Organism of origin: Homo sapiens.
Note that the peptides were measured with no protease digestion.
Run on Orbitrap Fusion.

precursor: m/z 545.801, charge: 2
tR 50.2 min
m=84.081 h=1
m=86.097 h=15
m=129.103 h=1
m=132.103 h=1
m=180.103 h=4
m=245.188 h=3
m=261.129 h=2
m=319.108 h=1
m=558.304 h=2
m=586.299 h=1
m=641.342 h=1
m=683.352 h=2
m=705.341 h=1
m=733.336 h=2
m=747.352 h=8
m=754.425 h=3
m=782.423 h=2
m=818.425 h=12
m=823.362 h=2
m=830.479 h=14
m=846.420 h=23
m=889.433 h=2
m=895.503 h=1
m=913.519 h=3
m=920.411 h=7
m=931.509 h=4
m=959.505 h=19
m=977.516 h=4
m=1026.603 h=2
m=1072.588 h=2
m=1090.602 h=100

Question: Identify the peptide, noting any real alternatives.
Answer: IM[Oxidation]SERNVLL - 0.99

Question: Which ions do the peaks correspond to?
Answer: 1090.602 is precursor, 846.420 is b(7), 959.505 is b(8), 86.097 is immonium L/I, 830.479 is y(7), 818.425 is a(7), 747.352 is b(6), 931.509 is a(8), 977.516 is y(8), 913.519 is y(8)-CH4SO, 245.188 is y(2), 683.352 is b(6)-CH4SO, 261.129 is b(2), 782.423 is b(7)-CH4SO, 895.503 is b(8)-CH4SO, 132.103 is y(1)

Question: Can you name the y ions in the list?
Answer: y1, y2, y7 and y8.

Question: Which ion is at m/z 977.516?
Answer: The peak at m/z 977.516 is y(8): the last 8 residues (MSERNVLL), charge 1+.

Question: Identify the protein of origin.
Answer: Serine/threonine-protein kinase Sgk1 (SGK1, O00141), residues 143 to 151.